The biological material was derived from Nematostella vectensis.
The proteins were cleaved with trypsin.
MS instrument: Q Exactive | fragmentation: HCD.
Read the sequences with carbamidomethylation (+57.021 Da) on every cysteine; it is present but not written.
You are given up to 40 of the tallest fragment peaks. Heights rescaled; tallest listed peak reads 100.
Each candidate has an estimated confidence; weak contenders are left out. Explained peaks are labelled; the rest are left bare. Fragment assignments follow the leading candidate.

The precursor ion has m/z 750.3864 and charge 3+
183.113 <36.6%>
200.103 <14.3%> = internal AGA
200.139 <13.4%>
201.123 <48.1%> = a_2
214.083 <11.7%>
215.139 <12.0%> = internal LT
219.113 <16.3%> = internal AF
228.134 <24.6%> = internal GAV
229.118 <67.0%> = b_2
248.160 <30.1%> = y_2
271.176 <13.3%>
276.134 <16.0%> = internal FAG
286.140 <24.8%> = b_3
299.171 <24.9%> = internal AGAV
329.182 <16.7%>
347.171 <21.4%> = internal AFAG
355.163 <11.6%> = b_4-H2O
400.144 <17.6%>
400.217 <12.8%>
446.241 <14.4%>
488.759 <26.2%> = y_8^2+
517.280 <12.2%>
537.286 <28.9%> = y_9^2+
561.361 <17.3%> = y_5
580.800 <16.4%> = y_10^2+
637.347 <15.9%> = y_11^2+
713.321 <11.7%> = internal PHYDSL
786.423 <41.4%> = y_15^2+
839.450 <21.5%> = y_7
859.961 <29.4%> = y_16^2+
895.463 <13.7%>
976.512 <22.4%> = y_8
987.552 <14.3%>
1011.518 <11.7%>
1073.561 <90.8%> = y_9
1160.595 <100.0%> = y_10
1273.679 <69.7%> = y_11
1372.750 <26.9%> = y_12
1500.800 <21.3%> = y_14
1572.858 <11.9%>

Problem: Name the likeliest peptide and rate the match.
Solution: LDGSSAFAGAVISPHYDSLLTK
Certainty: 99%